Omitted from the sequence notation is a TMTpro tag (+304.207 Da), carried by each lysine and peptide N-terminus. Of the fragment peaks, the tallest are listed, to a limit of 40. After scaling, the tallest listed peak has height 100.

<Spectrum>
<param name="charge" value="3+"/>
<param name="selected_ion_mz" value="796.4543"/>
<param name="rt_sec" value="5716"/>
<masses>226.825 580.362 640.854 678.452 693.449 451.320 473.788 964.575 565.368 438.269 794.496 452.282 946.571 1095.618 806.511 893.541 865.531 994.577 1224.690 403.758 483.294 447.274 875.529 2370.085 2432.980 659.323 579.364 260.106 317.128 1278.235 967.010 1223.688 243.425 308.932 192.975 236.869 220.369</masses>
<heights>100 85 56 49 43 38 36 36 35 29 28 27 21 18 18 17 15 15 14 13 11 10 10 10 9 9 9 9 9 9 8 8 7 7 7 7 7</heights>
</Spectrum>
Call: FLIQSAMQGLEATIEK - near certain, 99%
PTMs: only the fixed ones; Chemical formula: C95[13C]14H181N21[15N]4O31S; Theoretical neutral mass: 2386.3427 Da; Bonds covered: 14 of 15; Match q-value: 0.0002; Protein match: Phosphoenolpyruvate carboxylase (ppc, Q6MQ73); Protein positions: 507-522; Taxon: Bdellovibrio bacteriovorus
Annotated peaks:
internal MQ 260.11
internal MQG 317.13
y1 451.32
b1 452.28
b2 565.37
y2 580.36
b3 678.45
y3 693.45
y4 794.50
b4 806.51
y5 865.53
b5-H2O 875.53
b5 893.54
b6-H2O 946.57
b6 964.58
y6 994.58
b7 1095.62
b8 1223.69

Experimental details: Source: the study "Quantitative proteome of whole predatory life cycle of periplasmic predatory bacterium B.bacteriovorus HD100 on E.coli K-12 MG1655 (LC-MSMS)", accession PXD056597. Taxon: Bdellovibrio bacteriovorus HD100. The sample: strain: HD100 and K-12 MG1655; material: cell pellet; genotype: wild type; medium: Ca/HEPES buffer. Protease: trypsin. Spectrometer: Orbitrap Fusion Lumos.